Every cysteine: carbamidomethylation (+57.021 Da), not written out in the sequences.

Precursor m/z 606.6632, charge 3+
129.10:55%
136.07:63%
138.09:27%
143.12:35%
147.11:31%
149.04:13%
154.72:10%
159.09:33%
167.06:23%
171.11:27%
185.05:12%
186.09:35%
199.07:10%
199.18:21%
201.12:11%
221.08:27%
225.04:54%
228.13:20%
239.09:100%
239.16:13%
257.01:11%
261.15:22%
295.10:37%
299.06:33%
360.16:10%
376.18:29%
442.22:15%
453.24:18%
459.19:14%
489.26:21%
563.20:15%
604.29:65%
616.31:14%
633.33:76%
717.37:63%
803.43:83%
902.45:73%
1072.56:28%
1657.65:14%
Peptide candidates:
1. KNLNYIGLGQLDLDNK 99%
Theoretical neutral mass: 1816.9683 Da | Mass error: -0.3 ppm | Bonds covered: 10 of 15 | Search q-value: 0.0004 | Order not shown by the fragments: K1-Y5, G9-Q10
Fragment assignments:
  129.10 y1-H2O
  136.07 imm(Y)
  143.12 int(IG-CO)
  147.11 y1
  171.11 int(IG)
  186.09 int(GQ)
  228.13 int(NL)
  261.15 y2
  376.18 y3
  453.24 b4-NH3
  489.26 y4
  604.29 y5
  616.31 b5-NH3
  633.33 b5
  717.37 y6
  803.43 b7
  902.45 y8
  1072.56 y10

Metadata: The sample was sourced from Flavobacterium johnsoniae. Sample conditions: strain: CJ1827 (streptomycin-resistant derivative of ATCC 17061); material: cell lysate; medium: Casitone Yeast Extract (CYE); extract: anti-GFP co-immunoprecipitation after DSSO cross-linking. Digestion: trypsin. Run on Q Exactive Plus. These are deconvoluted peaks, so an ion of higher charge, the precursor included, can appear at its 1+ m/z.